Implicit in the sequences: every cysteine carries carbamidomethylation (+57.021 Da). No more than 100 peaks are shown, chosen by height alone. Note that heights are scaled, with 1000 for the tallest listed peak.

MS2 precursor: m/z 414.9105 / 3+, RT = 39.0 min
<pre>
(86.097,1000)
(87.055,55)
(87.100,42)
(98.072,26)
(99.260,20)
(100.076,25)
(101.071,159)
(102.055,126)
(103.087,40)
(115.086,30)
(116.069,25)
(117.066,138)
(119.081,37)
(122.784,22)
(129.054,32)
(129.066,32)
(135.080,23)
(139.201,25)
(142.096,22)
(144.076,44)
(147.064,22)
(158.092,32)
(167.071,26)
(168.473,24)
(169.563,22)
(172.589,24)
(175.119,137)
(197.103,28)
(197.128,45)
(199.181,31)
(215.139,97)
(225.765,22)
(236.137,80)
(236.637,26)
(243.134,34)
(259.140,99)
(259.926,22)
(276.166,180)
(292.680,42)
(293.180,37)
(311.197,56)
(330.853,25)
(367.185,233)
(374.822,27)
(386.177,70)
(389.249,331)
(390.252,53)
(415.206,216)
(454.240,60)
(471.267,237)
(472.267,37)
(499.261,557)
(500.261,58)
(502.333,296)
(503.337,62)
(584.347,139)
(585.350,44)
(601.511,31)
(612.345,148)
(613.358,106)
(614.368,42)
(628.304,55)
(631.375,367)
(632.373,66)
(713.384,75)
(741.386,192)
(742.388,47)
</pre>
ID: GRDGLIEILTR
Confidence: almost certain
Modifications: none
Elemental formula: C53H95N17O17
Calculated mass: 1241.7092 Da
Source protein: Asp23/Gls24 family envelope stress response protein (HMP0721_2083, E6MJ98)
Residues whose order the peaks leave open: G1-G4
Identified fragments: 86.097 = immonium L/I | 499.261 = b5 | 631.375 = y5 | 389.249 = y3 | 502.333 = y4 | 471.267 = a5 | 741.386 = b7 | 276.166 = y2 | 612.345 = b6 | 584.347 = y10-H2O 2+ | 175.119 = y1 | 102.055 = immonium E | 259.140 = y2-NH3 | 215.139 = int. LT | 386.177 = b4 | 632.373 = y5 13C | 503.337 = y4 13C | 500.261 = b5 13C | 390.252 = y3 13C | 742.388 = b7 13C | 197.128 = int. LT-H2O | 87.100 = immonium L/I 13C | 472.267 = a5 13C | 243.134 = int. IE | 158.092 = y1-NH3 | 197.103 = b2-NH3

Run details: The study's record names Anaerostipes caccae and Pseudoramibacter alactolyticus. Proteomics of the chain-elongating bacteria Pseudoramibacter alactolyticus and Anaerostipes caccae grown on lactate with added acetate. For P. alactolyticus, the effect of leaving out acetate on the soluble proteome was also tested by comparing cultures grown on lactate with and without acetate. Experimental condition: material: cells; time: mid-exponential phase. Protein digestion was performed with trypsin. How were the spectra acquired? On Q Exactive, using HCD.